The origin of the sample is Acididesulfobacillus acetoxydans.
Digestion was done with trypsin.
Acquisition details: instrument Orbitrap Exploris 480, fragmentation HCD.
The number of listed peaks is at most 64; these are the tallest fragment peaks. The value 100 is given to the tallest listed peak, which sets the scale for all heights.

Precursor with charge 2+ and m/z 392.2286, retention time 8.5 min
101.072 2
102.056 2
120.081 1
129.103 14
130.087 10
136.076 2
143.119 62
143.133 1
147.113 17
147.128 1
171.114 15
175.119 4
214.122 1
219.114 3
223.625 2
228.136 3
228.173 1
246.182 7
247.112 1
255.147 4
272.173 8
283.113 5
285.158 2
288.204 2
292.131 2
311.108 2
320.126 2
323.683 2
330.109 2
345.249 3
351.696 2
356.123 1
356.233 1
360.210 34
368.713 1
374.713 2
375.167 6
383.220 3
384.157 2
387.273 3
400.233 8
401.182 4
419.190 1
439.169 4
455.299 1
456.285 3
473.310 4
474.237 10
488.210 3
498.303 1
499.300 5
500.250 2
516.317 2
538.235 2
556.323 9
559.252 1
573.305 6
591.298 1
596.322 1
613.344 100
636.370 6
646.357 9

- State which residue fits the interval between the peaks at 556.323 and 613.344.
  A residue mass of 57.021, that of glycine (G), matches the observed gap of 57.021.

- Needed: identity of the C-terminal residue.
  Residue: arginine (R).

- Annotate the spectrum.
  imm. Q 101.072
a2+ 143.119
b2+ 171.114
y1+ 175.119
int GGV 214.122
b3+ 228.136
y2-NH3+ 255.147
y2+ 272.173
b4+ 285.158
precursor-H2O++ 383.220
y3+ 400.233
y4+ 499.300
y5+ 556.323
y6-NH3+ 596.322
y6+ 613.344

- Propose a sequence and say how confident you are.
  GLGGVQPR (confidence 0.99)